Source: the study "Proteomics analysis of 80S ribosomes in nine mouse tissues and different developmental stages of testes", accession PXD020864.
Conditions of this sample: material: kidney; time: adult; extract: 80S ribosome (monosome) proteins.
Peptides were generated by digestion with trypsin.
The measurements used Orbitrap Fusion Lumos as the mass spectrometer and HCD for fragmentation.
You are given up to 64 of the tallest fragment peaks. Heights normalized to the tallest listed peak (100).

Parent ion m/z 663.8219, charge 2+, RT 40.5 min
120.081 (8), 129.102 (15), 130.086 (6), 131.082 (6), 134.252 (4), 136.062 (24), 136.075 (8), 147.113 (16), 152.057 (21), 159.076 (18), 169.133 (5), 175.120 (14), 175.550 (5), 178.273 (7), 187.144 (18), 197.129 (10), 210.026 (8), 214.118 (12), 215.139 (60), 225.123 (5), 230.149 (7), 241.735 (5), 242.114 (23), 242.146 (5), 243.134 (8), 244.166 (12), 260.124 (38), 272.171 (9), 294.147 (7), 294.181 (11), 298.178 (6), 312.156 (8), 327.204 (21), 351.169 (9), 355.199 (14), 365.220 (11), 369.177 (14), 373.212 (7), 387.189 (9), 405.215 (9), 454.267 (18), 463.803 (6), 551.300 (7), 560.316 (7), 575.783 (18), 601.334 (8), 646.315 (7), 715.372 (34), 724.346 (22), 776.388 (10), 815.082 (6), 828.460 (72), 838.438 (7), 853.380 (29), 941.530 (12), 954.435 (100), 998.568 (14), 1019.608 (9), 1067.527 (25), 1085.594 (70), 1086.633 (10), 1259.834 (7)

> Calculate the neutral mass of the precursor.
Using (m/z − 1.00728) × 2, the mass is 1325.629 Da.

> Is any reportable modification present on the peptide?
The answer is no.

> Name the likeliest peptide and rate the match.
TGTLTENNMAFK
ID confidence: 99%
Alternatives: nothing close

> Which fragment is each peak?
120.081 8 immonium F
129.102 15 y1-H2O
130.086 6 y1-NH3
131.082 6 a2
134.252 4 n/a
136.062 24 n/a
136.075 8 n/a
147.113 16 y1
152.057 21 n/a
159.076 18 b2
169.133 5 n/a
175.120 14 n/a
175.550 5 n/a
178.273 7 n/a
187.144 18 n/a
197.129 10 n/a
210.026 8 n/a
214.118 12 n/a
215.139 60 n/a
225.123 5 n/a
230.149 7 n/a
241.735 5 n/a
242.114 23 b3-H2O
242.146 5 n/a
243.134 8 n/a
244.166 12 n/a
260.124 38 b3
272.171 9 n/a
294.147 7 n/a
294.181 11 y2
298.178 6 n/a
312.156 8 n/a
327.204 21 n/a
351.169 9 n/a
355.199 14 b4-H2O
365.220 11 y3
369.177 14 n/a
373.212 7 b4
387.189 9 n/a
405.215 9 n/a
454.267 18 n/a
463.803 6 n/a
551.300 7 n/a
560.316 7 n/a
575.783 18 y10-H2O^2
601.334 8 n/a
646.315 7 n/a
715.372 34 n/a
724.346 22 y6
776.388 10 n/a
815.082 6 n/a
828.460 72 n/a
838.438 7 n/a
853.380 29 y7
941.530 12 n/a
954.435 100 y8
998.568 14 n/a
1019.608 9 n/a
1067.527 25 y9
1085.594 70 n/a
1086.633 10 n/a
1259.834 7 n/a
Apparently also in the isolation window: EISGIINAQASPK, 2+, precursor 664.36. Ions: 243.134 [b2], 244.166 [y2], 387.189 [b4], 601.334 [y6], 715.372 [y7], 828.460 [y8], 998.568 [y10], 1085.594 [y11]